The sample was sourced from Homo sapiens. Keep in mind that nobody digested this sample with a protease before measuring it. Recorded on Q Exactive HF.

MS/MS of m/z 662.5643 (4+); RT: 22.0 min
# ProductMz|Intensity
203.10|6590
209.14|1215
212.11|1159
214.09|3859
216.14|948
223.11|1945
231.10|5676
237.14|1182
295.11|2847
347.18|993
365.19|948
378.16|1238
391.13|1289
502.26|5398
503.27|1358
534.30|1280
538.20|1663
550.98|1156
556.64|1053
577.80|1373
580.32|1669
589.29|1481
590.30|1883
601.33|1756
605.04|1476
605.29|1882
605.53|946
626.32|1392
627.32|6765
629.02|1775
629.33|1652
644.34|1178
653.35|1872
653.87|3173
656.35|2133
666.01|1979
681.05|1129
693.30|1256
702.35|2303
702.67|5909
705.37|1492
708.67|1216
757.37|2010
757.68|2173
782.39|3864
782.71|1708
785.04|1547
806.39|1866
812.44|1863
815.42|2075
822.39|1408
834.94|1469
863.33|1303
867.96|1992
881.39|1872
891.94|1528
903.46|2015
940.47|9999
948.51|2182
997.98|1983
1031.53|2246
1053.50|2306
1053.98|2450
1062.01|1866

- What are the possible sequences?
  TEFM[+15.9949]QDPDEEHLKKSSQVPRTE
Conf.: 0.99

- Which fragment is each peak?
  203.10: a2
231.10: b2
365.19: y6^2
378.16: b3
391.13: internal M[+15.9949]QD
502.26: y4
580.32: y10^2
601.33: y5
627.32: y16^3
757.37: y19^3
806.39: y20^3
891.94: y15^2
903.46: y8
940.47: y16^2
997.98: y17^2
1031.53: y9
1053.50: y18-NH3^2
1062.01: y18^2

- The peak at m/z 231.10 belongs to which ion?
  Assignment for m/z 231.10: b2, i.e. the first 2 residues (TE), charge 1+.